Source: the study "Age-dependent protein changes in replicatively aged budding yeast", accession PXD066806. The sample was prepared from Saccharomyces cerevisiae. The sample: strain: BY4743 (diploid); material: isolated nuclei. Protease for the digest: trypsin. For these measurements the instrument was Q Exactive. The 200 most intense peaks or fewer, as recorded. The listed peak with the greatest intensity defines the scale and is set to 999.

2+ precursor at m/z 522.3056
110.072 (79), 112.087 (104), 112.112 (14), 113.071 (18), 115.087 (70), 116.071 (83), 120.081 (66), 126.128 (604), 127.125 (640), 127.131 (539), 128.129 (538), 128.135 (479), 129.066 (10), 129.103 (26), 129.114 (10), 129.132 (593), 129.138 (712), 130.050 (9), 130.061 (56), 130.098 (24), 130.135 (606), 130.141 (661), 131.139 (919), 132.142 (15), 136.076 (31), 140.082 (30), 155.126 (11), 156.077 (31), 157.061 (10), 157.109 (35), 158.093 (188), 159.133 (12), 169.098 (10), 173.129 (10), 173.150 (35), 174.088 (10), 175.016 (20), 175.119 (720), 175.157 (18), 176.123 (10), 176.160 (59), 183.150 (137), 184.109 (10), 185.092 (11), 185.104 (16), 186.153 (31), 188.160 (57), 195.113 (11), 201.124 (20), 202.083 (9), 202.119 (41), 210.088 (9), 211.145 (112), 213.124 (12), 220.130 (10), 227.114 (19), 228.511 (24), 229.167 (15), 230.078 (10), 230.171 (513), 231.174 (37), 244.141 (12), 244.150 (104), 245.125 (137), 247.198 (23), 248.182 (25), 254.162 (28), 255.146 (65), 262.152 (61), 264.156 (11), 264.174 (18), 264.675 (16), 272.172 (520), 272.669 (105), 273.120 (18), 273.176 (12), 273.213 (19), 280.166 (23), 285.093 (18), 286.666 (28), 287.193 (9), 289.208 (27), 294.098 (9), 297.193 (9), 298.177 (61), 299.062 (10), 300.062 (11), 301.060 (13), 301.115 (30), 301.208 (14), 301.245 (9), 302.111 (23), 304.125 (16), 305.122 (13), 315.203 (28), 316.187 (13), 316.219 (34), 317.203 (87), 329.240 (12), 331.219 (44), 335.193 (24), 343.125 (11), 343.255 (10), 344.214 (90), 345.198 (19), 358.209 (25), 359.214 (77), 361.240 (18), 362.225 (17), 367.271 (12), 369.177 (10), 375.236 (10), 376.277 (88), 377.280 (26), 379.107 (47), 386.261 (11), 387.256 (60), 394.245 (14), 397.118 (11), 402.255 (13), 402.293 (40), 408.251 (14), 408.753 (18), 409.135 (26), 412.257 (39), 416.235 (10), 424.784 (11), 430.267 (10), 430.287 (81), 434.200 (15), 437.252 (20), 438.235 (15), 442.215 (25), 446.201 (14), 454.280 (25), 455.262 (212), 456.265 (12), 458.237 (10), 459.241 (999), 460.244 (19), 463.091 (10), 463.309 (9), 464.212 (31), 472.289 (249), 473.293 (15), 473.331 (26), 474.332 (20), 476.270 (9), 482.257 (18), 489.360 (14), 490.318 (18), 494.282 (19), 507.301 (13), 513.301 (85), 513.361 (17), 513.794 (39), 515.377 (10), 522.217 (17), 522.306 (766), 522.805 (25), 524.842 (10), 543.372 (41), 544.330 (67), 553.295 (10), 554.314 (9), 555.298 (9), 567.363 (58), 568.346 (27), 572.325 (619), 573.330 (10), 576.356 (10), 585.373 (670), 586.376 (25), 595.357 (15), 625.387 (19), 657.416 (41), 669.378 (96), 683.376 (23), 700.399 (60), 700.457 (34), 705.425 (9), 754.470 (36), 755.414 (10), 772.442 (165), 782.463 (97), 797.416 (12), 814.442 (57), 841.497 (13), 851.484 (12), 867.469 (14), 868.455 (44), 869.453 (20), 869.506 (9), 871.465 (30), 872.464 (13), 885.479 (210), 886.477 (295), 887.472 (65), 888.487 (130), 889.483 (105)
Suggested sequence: (+229.16)-NDIPLSR [high]
Precursor mass error: -0.7 ppm | Bonds covered: 6 of 6 | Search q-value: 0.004 | Observed mass: 1042.597 Da | Termini: one end was not made by the enzyme | Residues whose order the peaks leave open: none
Labelled peaks: 112.09 = imm(R-17), 126.13 = reporter, 127.13 = reporter, 127.13 = reporter, 128.13 = reporter, 128.14 = reporter, 129.11 = imm(R), 129.13 = reporter, 129.14 = reporter, 130.14 = reporter, 130.14 = reporter, 131.14 = reporter, 132.14 = reporter isotope, 157.11 = y1-18, 158.09 = y1-17, 173.13 = internal-LS-28, 175.12 = y1, 176.12 = y1 isotope, 183.15 = internal-IP-28, 201.12 = internal-LS, 211.15 = internal-IP, 230.17 = intact tag, 231.17 = intact tag isotope, 244.14 = y2-18, 245.13 = y2-17, 262.15 = y2, 280.17 = internal-PLS-18, 298.18 = internal-PLS, 316.22 = a1, 344.21 = b1, 358.21 = y3-17, 375.24 = y3, 442.22 = b2-17, 454.28 = y4-18, 455.26 = y4-17, 456.27 = y4-17 isotope, 459.24 = b2, 460.24 = b2 isotope, 472.29 = y4, 473.29 = y4 isotope, 513.30 = precursor-18^2, 513.79 = precursor-17^2, 522.31 = precursor^2, 522.81 = precursor^2 isotope, 544.33 = a3, 554.31 = b3-18, 555.30 = b3-17, 567.36 = y5-18, 568.35 = y5-17, 572.33 = b3, 573.33 = b3 isotope, 585.37 = y5, 586.38 = y5 isotope, 669.38 = b4, 683.38 = y6-17, 700.40 = y6, 754.47 = a5, 782.46 = b5, 851.48 = b6-18